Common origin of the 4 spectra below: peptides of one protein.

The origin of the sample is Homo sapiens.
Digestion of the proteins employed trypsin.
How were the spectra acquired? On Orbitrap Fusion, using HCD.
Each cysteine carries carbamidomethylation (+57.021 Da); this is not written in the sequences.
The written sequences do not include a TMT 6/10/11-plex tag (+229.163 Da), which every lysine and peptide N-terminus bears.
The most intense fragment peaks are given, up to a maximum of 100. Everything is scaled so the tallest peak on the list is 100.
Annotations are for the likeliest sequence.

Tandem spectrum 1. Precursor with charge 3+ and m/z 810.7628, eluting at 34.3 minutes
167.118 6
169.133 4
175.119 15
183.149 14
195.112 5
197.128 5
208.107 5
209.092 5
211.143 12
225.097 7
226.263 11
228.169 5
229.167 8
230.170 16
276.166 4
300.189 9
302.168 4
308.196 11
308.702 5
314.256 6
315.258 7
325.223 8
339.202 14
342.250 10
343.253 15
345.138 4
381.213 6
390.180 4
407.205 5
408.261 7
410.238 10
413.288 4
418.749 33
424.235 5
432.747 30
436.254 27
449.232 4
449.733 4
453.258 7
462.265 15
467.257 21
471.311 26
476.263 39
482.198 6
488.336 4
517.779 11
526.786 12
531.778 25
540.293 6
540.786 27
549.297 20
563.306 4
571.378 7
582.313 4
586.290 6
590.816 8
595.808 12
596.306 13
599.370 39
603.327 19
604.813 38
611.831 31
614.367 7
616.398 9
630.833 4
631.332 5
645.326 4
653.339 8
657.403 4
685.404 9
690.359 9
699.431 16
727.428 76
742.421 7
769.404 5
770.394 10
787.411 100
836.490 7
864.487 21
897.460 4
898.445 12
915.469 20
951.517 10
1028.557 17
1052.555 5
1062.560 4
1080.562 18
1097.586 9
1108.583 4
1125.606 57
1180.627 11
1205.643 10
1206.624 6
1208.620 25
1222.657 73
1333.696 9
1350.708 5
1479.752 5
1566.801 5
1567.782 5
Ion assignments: 787.411 = y7, 727.428 = b4, 1222.657 = y11, 1125.606 = y10, 476.263 = b6^2, 599.370 = b3, 604.813 = b8^2, 611.831 = y11^2, 432.747 = b5^2, 436.254 = internal QPPL, 540.786 = b7^2, 471.311 = b2, 531.778 = b7-18^2, 1208.620 = b8, 467.257 = b6-18^2, 864.487 = b5, 915.469 = y8, 603.327 = y5, 1080.562 = b7, 1028.557 = y9, 230.170 = intact tag, 699.431 = a4, 343.253 = b1, 175.119 = y1, 339.202 = internal PLQ, 183.149 = internal PL-28, 596.306 = b8-17^2, 595.808 = b8-18^2, 211.143 = internal PL, 898.445 = y8-17, 1180.627 = a8, 308.196 = internal PPL, 951.517 = b6, 1205.643 = y11-17, 690.359 = y6, 1333.696 = y12-17, 653.339 = b9^2, 571.378 = a3, 315.258 = a1, 836.490 = a5, 225.097 = internal HS, 381.213 = internal PSPV, 167.118 = internal PP-28, 482.198 = internal QHSE, 424.235 = b5-17^2, 1566.801 = y14, 197.128 = internal PV, 407.205 = y3, 1350.708 = y12, 769.404 = y7-18, 1479.752 = y13, 195.112 = internal PP, 1108.583 = y10-17, 449.733 = y8-18^2 isotope, 449.232 = y8-18^2, 345.138 = internal SEQ, 302.168 = y5^2, 169.133 = internal PV-28, 276.166 = y2, 390.180 = y3-17, 897.460 = y8-18, 563.306 = y10^2, 1062.560 = b7-18
Best hit: LQQQHSEQPPLQPSPVMTR
Confidence: firm, 99%
Also possible: none found

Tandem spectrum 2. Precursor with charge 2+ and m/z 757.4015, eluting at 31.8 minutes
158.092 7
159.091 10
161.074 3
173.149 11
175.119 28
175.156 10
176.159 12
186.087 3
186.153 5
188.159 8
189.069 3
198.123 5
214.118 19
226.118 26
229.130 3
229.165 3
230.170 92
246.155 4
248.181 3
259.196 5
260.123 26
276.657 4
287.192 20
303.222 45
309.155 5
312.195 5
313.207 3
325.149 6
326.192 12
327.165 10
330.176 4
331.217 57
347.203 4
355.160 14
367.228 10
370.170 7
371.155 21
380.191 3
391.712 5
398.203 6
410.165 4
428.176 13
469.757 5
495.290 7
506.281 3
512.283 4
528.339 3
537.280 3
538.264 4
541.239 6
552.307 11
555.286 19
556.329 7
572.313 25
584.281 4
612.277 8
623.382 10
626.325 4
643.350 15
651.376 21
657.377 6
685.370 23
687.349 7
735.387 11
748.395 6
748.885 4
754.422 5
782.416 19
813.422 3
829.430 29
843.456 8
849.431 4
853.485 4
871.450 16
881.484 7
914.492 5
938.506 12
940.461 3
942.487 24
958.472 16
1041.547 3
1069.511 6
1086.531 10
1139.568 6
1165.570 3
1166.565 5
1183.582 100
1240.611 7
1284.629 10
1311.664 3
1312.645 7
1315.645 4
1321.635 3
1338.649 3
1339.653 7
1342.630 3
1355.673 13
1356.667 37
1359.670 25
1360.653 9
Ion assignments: 1183.582 = y10, 230.170 = intact tag, 331.217 = b1, 303.222 = a1, 829.430 = y7, 175.119 = y1, 226.118 = internal PQ, 572.313 = y5, 942.487 = b6, 685.370 = b4, 555.286 = y5-17, 871.450 = b5, 958.472 = y8, 643.350 = y6, 355.160 = internal PQE, 1086.531 = y9, 159.091 = Imm-W, 327.165 = internal PQT, 612.277 = internal PQEWA, 843.456 = a5, 556.329 = b3, 158.092 = y1-17, 541.239 = internal PQEW, 1069.511 = y9-17, 748.395 = precursor-18^2, 398.203 = internal APQT, 657.377 = a4, 198.123 = internal PQ-28, 1166.565 = y10-17, 914.492 = a6, 309.155 = internal PQT-18, 246.155 = y2, 626.325 = y6-17, 330.176 = y3-17, 347.203 = y3, 748.885 = precursor-17^2, 528.339 = a3, 1165.570 = y10-18, 229.130 = y2-17, 940.461 = y8-18
Best hit: TPQEWAPQTAR
Confidence: firm, 99%
Also possible: none found

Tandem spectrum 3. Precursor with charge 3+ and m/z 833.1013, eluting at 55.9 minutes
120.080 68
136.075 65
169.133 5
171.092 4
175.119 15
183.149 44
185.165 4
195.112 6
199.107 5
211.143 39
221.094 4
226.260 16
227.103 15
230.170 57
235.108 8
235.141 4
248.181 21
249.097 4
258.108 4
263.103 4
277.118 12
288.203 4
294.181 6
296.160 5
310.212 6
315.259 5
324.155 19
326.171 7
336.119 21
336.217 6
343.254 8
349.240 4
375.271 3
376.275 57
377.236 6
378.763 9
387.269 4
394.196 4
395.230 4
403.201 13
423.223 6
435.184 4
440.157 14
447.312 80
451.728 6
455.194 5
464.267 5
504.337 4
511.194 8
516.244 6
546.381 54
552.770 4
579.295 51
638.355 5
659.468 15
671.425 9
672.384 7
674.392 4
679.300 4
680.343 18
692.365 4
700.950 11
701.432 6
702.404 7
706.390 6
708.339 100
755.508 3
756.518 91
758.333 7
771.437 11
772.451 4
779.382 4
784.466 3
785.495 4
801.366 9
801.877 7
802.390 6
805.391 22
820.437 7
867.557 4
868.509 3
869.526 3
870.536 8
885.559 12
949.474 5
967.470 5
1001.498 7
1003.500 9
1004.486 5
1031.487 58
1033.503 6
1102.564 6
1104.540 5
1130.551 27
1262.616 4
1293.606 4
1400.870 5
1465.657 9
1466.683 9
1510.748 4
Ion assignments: 708.339 = b4, 756.518 = y5, 447.312 = y2, 120.080 = Imm-F, 136.075 = Imm-Y, 1031.487 = b7, 376.275 = y1, 230.170 = intact tag, 546.381 = y3, 579.295 = b3, 183.149 = internal PL-28, 211.143 = internal PL, 1130.551 = b8, 805.391 = b5, 336.119 = internal YGD, 324.155 = internal EPP, 680.343 = a4, 227.103 = internal EP, 659.468 = y4, 277.118 = internal FE, 885.559 = y6, 378.763 = y5^2, 1465.657 = b11, 235.108 = internal DF-28, 326.171 = internal PEV, 377.236 = b1, 310.212 = internal PLV, 1102.564 = a8, 195.112 = internal PP, 423.223 = internal PPEV, 464.267 = b2, 199.107 = internal EP-28, 867.557 = y6-18, 221.094 = internal YG, 263.103 = internal DF, 435.184 = internal VYGD, 1293.606 = b9, 349.240 = a1
Best hit: FSDEPPEVYGDFEPLVAK
Confidence: firm, 99%
Also possible: none found

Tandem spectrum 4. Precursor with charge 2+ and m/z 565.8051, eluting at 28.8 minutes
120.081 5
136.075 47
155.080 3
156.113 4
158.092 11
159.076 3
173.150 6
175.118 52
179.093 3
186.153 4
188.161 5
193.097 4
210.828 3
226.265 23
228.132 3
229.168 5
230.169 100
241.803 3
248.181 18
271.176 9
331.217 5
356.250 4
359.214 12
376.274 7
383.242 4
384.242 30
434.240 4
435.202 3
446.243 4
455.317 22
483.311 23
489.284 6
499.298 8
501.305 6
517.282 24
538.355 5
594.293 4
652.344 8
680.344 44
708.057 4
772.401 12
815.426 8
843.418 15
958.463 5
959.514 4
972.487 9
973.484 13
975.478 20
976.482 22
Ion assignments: 230.169 = intact tag, 175.118 = y1, 136.075 = Imm-Y, 680.344 = b4, 517.282 = b3, 843.418 = b5, 772.401 = y6, 359.214 = b1, 158.092 = y1-17, 271.176 = y2-17, 489.284 = a3, 331.217 = a1, 434.240 = y3-17, 446.243 = b2
Best hit: ESAYYLR
Confidence: firm, 98%
Also possible: none found

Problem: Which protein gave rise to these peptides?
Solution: Torsin-1A-interacting protein 1 (TOR1AIP1, Q5JTV8).

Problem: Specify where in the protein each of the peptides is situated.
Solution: FSDEPPEVYGDFEPLVAK (59-76), ESAYYLR (101-107), LQQQHSEQPPLQPSPVMTR (130-148), TPQEWAPQTAR (286-296).

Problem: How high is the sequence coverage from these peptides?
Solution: Out of 583 residues, 55; that is 9%.